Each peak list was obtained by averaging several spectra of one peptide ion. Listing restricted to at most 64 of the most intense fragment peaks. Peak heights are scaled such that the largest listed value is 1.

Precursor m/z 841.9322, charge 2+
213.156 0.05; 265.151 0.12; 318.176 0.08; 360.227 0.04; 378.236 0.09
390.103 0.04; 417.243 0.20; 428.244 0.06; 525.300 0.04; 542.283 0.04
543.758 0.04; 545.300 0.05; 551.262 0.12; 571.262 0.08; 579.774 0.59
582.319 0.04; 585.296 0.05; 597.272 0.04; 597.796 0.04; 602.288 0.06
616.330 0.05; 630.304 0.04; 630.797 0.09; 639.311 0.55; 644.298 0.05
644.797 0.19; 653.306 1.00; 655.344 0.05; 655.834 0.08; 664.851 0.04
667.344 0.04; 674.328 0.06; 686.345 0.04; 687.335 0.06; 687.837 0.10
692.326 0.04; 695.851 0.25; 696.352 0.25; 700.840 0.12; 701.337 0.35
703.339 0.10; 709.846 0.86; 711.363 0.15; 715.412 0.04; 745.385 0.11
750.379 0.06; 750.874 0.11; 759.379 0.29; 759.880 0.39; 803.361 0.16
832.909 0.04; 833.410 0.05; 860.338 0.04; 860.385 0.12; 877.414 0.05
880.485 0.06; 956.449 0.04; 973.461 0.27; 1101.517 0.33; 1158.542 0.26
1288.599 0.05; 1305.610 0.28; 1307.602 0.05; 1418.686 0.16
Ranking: {"KLADNC(cam)TGLQGFLVF": "99%"}
Modified residues: carbamidomethylation on C6
Chemical formula: C76H119N19O22S
Monoisotopic mass: 1681.8498 Da
Backbone bonds with an ion: 10 of 14
Residues the ladder does not order: K1-D4, C6-T7
Labelled peaks:
213.156  internal LV
265.151  y2
318.176  internal GFL
360.227  y3-H2O
378.236  y3
390.103  internal DNC(cam)
417.243  internal GFLV
428.244  b4
525.300  y4
542.283  b5
551.262  b10^2+
571.262  b11-NH3^2+
579.774  b11^2+
582.319  y5
644.298  b12-H2O^2+
644.797  b12-NH3^2+
653.306  b12^2+
700.840  b13-H2O^2+
701.337  b13-NH3^2+
709.846  b13^2+
750.379  b14-H2O^2+
750.874  b14-NH3^2+
759.379  b14^2+
759.880  b14^2+ iso1
803.361  b7
832.909  precursor-H2O^2+
833.410  precursor-NH3^2+
860.385  b8
880.485  y8
973.461  b9
1101.517  b10
1158.542  b11
1305.610  b12
1418.686  b13

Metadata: The sample is from Zea mays. Precursor fragmentation: CID.